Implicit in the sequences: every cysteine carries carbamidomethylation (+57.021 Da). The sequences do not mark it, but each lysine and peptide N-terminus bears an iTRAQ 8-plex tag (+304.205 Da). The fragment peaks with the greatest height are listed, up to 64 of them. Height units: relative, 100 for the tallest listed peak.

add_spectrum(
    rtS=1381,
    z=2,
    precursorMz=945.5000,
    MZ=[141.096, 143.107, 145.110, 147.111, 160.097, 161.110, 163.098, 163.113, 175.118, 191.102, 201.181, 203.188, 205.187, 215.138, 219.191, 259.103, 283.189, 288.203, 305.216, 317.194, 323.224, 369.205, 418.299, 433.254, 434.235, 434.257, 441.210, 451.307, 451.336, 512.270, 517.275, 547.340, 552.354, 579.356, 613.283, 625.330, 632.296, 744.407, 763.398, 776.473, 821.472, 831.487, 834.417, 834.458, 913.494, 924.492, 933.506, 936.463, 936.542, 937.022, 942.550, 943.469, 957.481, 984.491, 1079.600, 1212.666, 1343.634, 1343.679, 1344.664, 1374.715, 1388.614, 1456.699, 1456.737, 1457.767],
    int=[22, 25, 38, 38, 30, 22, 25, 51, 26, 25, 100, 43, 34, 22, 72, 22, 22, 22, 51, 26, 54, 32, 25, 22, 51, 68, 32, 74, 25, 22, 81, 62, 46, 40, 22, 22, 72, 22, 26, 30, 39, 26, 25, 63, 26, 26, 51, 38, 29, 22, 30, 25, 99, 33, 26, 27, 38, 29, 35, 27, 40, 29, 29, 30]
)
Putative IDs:
#1 EISEAVPIDDVAGDR: 99%
Modified residues: only the fixed ones
Formula: C73[13C]7H132N21[15N]O30
Error: +9.0 ppm
Cleavages seen: 7 of 14
Measured neutral mass: 1888.985 Da
Residues whose order the peaks leave open: S3-A5, P7-D9, V11-D14
Labelled peaks:
175.118 y1
517.275 y5
632.296 y6
957.481 y9
1343.634 y13
1456.737 y14
434.257 b1
547.340 b2
834.458 b5
933.506 b6
305.216 cleaved tag

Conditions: The sample was sourced from Arachis hypogaea. The proteins underwent trypsin digestion. What were the spectra measured on? TripleTOF 5600.